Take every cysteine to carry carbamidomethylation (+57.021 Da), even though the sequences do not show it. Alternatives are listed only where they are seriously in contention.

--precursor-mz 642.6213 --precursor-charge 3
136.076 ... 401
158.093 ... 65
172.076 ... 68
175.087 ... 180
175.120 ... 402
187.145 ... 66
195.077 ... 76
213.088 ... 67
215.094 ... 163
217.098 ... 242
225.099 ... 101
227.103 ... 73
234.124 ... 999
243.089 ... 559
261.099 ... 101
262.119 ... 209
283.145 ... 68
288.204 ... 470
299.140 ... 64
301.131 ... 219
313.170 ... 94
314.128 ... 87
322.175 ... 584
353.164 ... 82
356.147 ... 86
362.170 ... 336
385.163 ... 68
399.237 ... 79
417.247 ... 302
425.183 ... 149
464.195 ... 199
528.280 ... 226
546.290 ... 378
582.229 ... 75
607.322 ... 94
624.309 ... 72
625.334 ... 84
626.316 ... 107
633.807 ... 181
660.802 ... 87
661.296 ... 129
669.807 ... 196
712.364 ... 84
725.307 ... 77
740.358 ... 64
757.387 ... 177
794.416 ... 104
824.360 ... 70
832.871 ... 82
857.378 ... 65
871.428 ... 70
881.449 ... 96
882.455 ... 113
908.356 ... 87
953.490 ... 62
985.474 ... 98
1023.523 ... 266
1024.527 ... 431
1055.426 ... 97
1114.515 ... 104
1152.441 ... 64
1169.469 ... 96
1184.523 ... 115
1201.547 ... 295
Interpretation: NFYYHSENNNPEELR (99%)
Modifications: none
Elemental formula: C84H116N24O29
Monoisotopic mass: 1924.8340 Da
Precursor mass error: +4.2 ppm
Matched intensity: 64%
Organism: Methanococcus maripaludis
Measured neutral mass: 1924.842 Da
Residues the ladder does not order: N1-F2
Peak labels: 175.12 = y1 | 288.20 = y2 | 417.25 = y3 | 546.29 = y4 | 322.18 = y5²⁺ | 757.39 = y6 | 871.43 = y7 | 985.47 = y8 | 1114.52 = y9 | 1201.55 = y10 | 669.81 = y11²⁺ | 832.87 = y13²⁺ | 262.12 = b2 | 425.18 = b3 | 725.31 = b5 | 1055.43 = b8 | 1169.47 = b9 | 158.09 = y1-NH3 | 399.24 = y3-H2O | 528.28 = y4-H2O | 625.33 = y5-H2O | 626.32 = y5-NH3 | 313.17 = y5-H2O²⁺ | 740.36 = y6-NH3 | 1184.52 = y10-NH3 | 660.80 = y11-H2O²⁺ | 661.30 = y11-NH3²⁺ | 824.36 = y13-NH3²⁺ | 1152.44 = b9-NH3 | 234.12 = a2 | 225.10 = HS internal | 227.10 = PE internal | 301.13 = YH internal | 356.15 = PEE internal | 464.20 = YYH internal | 136.08 = imm Y

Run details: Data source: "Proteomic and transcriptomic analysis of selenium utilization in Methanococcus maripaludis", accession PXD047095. Sample from Methanococcus maripaludis. Experimental condition: strain: JJ (DSM 2067); genome: CP026606; material: cells; medium: McSe medium. The proteins were cleaved with trypsin. Fragmentation by HCD; spectra measured on Q Exactive.